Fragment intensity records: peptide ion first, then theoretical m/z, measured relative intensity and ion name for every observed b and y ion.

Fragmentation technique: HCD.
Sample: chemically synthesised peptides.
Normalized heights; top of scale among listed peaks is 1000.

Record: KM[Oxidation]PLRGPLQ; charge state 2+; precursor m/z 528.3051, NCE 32
147.08[160] y1+
276.14[100] b2+
357.21[10] y3+
390.74[50] y7++
414.23[20] y4+
455.27[30] b8++
464.26[30] y8++
570.34[20] y5+
642.38[20] b5+
683.42[20] y6+
699.40[30] b6+
780.47[1000] y7+
796.45[50] b7+
909.53[30] b8+
927.51[110] y8+

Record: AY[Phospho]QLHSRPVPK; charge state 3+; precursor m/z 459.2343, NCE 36
147.11[310] y1+
244.17[1000] y2+
315.07[600] b2+
342.21[60] y6++
347.14[20] b5++
410.74[420] y7++
443.13[510] b3+
467.29[200] y8++
468.71[310] b7++
556.22[60] b4+
566.77[190] b9++
596.39[80] y5+
652.83[190] y10++
683.42[530] y6+
693.28[70] b5+
820.48[390] y7+
933.56[150] y8+
936.41[90] b7+

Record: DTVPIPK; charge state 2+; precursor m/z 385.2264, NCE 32
147.11[70] y1+
217.08[140] b2+
227.65[30] y4++
244.17[1000] y2+
357.25[30] y3+
454.30[150] y4+
553.37[60] y5+

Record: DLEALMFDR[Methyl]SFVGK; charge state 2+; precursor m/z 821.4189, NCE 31
147.11[150] y1+
204.13[620] y2+
229.12[640] b2+
303.20[240] y3+
358.16[670] b3+
429.20[800] b4+
450.27[50] y4+
537.30[40] y5+
542.28[280] b5+
550.78[90] y9++
607.32[180] y10++
642.84[320] y11++
673.32[80] b6+
763.91[130] y13++
820.39[20] b7+
822.45[210] y7+
969.52[640] y8+
1100.56[1000] y9+
1105.53[50] b9+
1192.57[120] b10+
1213.64[570] y10+
1284.68[420] y11+
1339.64[220] b11+
1413.72[130] y12+
1438.70[330] b12+
1495.72[100] b13+

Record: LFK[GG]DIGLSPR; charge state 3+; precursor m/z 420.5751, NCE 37
136.59[30] y2++
175.12[370] y1+
180.11[30] y3++
261.16[80] b2+
272.17[340] y2+
309.67[20] b4++
359.20[710] y3+
472.29[310] y4+
503.30[60] b3+
529.31[1000] y5+
618.32[50] b4+
642.39[270] y6+
757.42[270] y7+
788.43[30] b6+

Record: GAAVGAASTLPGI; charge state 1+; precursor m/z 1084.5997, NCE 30
200.10[173] b3+
286.18[959] y3+
299.17[306] b4+
427.23[663] b6+
498.27[1000] b7+
585.30[204] b8+
686.35[214] b9+
799.43[316] b10+

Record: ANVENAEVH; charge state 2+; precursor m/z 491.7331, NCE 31
156.08[960] y1+
186.09[1000] b2+
255.15[300] y2+
285.16[130] b3+
384.19[100] y3+
414.20[120] b4+
455.22[140] y4+
569.27[390] y5+
698.31[480] y6+
797.38[270] y7+

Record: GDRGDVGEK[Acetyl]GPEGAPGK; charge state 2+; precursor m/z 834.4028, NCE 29
147.11[80] y1+
204.13[100] y2+
301.19[1000] y3+
329.16[40] b3+
372.22[50] y4+
429.25[100] y5+
501.21[150] b5+
600.27[60] b6+
620.28[20] b12++
648.79[10] b13++
655.34[60] y7+
684.31[40] b14++
712.36[100] y8+
748.38[90] y15++
786.34[100] b8+
882.47[50] y9+
956.44[110] b9+
1013.46[100] b10+
1068.53[40] y11+
1167.60[40] y12+
1239.56[90] b12+
1296.58[80] b13+
1339.65[160] y14+
1367.62[450] b14+
1521.69[20] b16+

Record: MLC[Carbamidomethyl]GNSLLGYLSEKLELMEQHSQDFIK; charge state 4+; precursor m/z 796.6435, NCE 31
147.11[229] y1+
245.13[711] b2+
260.20[72] y2+
405.16[398] b3+
407.27[253] y3+
437.72[96] y7++
462.18[12] b4+
501.75[48] y8++
522.29[72] y4+
566.28[24] y9++
582.63[12] y14+++
631.80[48] y10++
650.35[72] y5+
654.66[60] y16+++
663.26[48] b6+
688.34[96] y11++
692.35[48] y17+++
737.38[301] y6+
746.71[36] y18+++
752.86[48] y12++
765.72[265] y19+++
776.34[36] b7+
803.41[325] y20+++
809.40[96] y13++
840.43[12] b15++
841.11[157] y21+++
845.41[48] b22+++
870.12[217] y22+++
873.45[133] y14++
874.44[289] y7+
908.13[120] y23+++
926.44[12] b24+++
927.14[374] y24+++
937.97[84] y15++
946.45[48] b9+
975.46[313] b25+++
980.48[675] y25+++
981.49[892] y16++
1002.50[145] y8+
1018.18[60] y26+++
1038.03[313] y17++
1119.56[169] y18++
1131.54[169] y9+
1148.07[1000] y19++
1204.61[614] y20++
1261.15[133] y21++
1262.58[145] y10+
1267.61[60] b22++
1304.67[84] y22++
1375.67[72] y11+
1390.20[24] y24++
1504.71[24] y12+
1617.79[24] y13+